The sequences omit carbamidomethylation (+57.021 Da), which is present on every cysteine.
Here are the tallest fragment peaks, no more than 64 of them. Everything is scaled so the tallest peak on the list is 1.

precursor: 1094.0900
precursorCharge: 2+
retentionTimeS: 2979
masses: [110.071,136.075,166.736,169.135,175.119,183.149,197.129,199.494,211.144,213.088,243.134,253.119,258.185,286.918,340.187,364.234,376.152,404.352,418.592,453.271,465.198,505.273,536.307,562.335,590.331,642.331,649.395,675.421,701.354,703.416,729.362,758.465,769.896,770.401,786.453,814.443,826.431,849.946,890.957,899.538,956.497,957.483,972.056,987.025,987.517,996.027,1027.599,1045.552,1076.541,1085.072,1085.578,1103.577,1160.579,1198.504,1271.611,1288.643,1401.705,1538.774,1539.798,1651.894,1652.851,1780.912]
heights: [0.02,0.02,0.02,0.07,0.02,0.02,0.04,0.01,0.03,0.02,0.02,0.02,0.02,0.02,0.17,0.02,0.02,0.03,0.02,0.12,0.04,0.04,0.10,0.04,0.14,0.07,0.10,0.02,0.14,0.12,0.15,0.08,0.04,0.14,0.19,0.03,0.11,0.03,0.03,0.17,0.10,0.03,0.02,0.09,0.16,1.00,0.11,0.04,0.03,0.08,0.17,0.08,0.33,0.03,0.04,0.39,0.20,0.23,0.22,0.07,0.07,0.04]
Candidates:
1. PVPLELHIQGFNISHTQTR [99%]
PTMs: none | Chemical formula: C98H155N29O28 | Error: +2.7 ppm | Share of listed intensity explained: 84% | Protein: U5 small nuclear ribonucleoprotein 200 kDa helicase (SNRNP200, O75643) | Residues: 1520-1538 | Precursor neutral mass: 2186.165 Da
Labelled peaks: 996.027: y17++; 1288.643: y11; 1160.579: y10; 1538.774: y13; 1401.705: y12; 786.453: b7; 1085.578: prec-NH3++; 340.187: internal-PLE; 899.538: b8; 987.517: y17-NH3++; 729.362: y6; 590.331: internal-PLELH; 701.354: y12++; 453.271: internal-PLEL; 703.416: internal-PLELHI; 1027.599: b9; 826.431: y14++; 536.307: b5; 956.497: y8; 649.395: b6; 987.025: y17-H2O++; 1103.577: y9; 1085.072: prec-H2O++; 642.331: y5; 1651.894: y14; 169.135: a2; 505.273: y4; 197.129: b2; 1045.552: y18++; 769.896: y13++; 1271.611: y11-NH3; 1780.912: y15; 890.957: y15++; 211.144: internal-PL; 364.234: internal-LHI; 175.119: y1; 183.149: internal-PL-CO; 110.071: immonium H; 243.134: internal-LE

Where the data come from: Sample organism: Homo sapiens. The peptides result from digestion with trypsin. Fragmentation by HCD.